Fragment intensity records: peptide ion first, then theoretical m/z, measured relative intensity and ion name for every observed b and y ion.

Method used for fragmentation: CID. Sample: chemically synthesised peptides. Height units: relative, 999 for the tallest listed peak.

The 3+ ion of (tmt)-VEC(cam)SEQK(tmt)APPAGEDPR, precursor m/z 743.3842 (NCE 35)
272.172 140 "y2"
660.355 20 "b7++"
695.874 50 "b8++"
921.477 20 "b13++"
978.990 999 "b14++"
1390.740 30 "b8"

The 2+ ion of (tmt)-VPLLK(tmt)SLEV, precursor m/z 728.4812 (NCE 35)
329.239 410 "b1"
505.362 110 "b5++"
539.375 30 "b3"
548.878 100 "b6++"
564.365 50 "y8++"
605.420 220 "b7++"
652.460 30 "b4"
669.942 529 "b8++"
804.503 60 "y5"
917.587 40 "y6"
1030.671 10 "y7"
1127.724 999 "y8"

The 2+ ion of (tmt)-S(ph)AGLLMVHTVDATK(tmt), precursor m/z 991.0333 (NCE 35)
376.276 759 "y1"
397.169 60 "b1"
477.323 90 "y2"
500.785 20 "y7++"
525.227 40 "b3"
548.361 999 "y3"
550.319 40 "y8++"
559.785 50 "b8++"
610.309 70 "b9++"
615.839 90 "y9++"
638.311 300 "b4"
659.843 80 "b10++"
663.387 270 "y4"
672.381 70 "y10++"
717.357 110 "b11++"
728.923 380 "y11++"
751.395 230 "b5"
752.875 150 "b12++"
757.434 100 "y12++"
762.456 280 "y5"
792.953 60 "y13++"
803.399 709 "b13++"
863.504 500 "y6"
882.436 330 "b6"
981.504 370 "b7"
1000.562 500 "y7"
1099.631 410 "y8"
1118.563 100 "b8"
1219.611 30 "b9"
1230.671 380 "y9"
1318.679 100 "b10"
1343.755 300 "y10"
1433.706 420 "b11"
1456.839 90 "y11"
1504.743 50 "b12"
1513.861 110 "y12"
1584.898 150 "y13"
1605.791 130 "b13"

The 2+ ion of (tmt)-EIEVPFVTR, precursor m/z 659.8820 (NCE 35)
276.167 20 "y2"
359.213 380 "b1"
375.235 20 "y3"
472.297 190 "b2"
522.303 20 "y4"
601.339 809 "b3"
619.356 390 "y5"
700.408 999 "b4"
718.425 679 "y6"
797.461 30 "b5"
847.467 370 "y7"
944.529 380 "b6"
960.551 599 "y8"
1043.597 230 "b7"
1144.645 150 "b8"

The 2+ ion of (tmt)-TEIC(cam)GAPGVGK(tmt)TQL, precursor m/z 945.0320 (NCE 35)
331.218 79 "b1"
460.260 210 "b2"
573.345 237 "b3"
658.863 53 "y11++"
715.405 39 "y12++"
718.466 79 "y4"
733.375 184 "b4"
764.932 158 "b11++"
775.488 315 "y5"
779.927 26 "y13++"
790.397 276 "b5"
815.455 342 "b12++"
861.434 894 "b6"
874.556 105 "y6"
879.485 552 "b13++"
1015.508 79 "b8"
1028.630 999 "y8"
1099.667 79 "y9"
1114.576 171 "b9"
1156.689 184 "y10"
1171.598 39 "b10"
1316.719 197 "y11"
1429.803 79 "y12"
1558.846 53 "y13"

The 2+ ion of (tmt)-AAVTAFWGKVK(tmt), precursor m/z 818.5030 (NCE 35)
372.244 110 "b2"
376.276 789 "y1"
423.774 120 "y5++"
471.313 50 "b3"
475.344 10 "y2"
497.308 290 "y6++"
583.350 150 "y8++"
630.869 30 "b10++"
632.884 659 "y9++"
643.398 30 "b5"
660.461 30 "y4"
668.403 20 "y10++"
790.466 300 "b6"
846.540 779 "y5"
976.545 30 "b7"
993.608 999 "y6"
1064.645 10 "y7"
1165.693 40 "y8"
1260.730 719 "b10"
1264.761 270 "y9"
1335.799 10 "y10"

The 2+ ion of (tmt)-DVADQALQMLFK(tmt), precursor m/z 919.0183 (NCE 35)
345.197 200 "b1"
376.276 190 "y1"
444.266 140 "b2"
515.303 150 "b3"
523.344 290 "y2"
630.330 999 "b4"
636.428 230 "y3"
758.388 290 "b5"
767.469 290 "y4"
829.425 360 "b6"
895.527 220 "y5"
942.509 210 "b7"
1008.611 260 "y6"
1070.568 300 "b8"
1079.648 200 "y7"
1201.608 200 "b9"
1207.707 599 "y8"
1314.693 180 "b10"
1322.734 130 "y9"
1393.771 140 "y10"
1461.761 90 "b11"
1492.839 80 "y11"

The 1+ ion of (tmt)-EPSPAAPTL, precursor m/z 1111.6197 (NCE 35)
330.202 30 "y3"
359.213 90 "b1"
401.239 10 "y4"
456.266 20 "b2"
543.298 150 "b3"
569.329 120 "y6"
640.350 10 "b4"
711.387 400 "b5"
753.414 290 "y8"
782.425 999 "b6"
879.477 30 "b7"
980.525 120 "b8"